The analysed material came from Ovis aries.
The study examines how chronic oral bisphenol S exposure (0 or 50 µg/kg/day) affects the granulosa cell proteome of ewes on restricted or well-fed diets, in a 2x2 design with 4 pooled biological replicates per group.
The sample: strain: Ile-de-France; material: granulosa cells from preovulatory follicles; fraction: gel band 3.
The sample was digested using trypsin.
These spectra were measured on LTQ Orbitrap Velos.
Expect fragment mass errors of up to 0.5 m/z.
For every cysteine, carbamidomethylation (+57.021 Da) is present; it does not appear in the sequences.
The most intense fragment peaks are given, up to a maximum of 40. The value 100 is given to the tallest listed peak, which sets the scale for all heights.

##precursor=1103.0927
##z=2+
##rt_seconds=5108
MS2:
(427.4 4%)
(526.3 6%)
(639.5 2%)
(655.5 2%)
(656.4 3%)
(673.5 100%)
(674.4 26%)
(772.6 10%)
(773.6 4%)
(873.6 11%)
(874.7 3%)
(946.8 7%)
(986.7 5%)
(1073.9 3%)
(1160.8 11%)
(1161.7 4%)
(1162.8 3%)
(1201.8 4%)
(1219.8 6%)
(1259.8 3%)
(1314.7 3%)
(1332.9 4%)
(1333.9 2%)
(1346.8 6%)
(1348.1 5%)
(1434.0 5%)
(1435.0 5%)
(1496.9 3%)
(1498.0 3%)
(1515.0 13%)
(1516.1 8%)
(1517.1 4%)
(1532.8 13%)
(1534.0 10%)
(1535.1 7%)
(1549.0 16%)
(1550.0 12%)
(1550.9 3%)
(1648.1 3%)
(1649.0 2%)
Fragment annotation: b6-H2O (639.5), y6-H2O (655.5), y6-NH3 (656.4), y6 (673.5), y6 isotope (674.4), y7 or b7 (772.6), y8 (873.6), y8 isotope (874.7), y9 (986.7), y10 (1073.9), y11 (1160.8), y11 isotope (1161.7), b12-H2O (1201.8), b12 (1219.8), y12 (1259.8), b13-H2O (1314.7), b13 (1332.9), b13 isotope (1333.9), y13 (1346.8), b15-H2O (1515.0), b15 (1532.8), b15 isotope (1534.0), y15 (1549.0), y15 isotope (1550.0), y16 (1648.1), y16 isotope (1649.0)
Shortlist:
  ISLPFVN[Deamidated]SSVSSLTVPSSNIR (0.80)
Observed mass: 2204.171 Da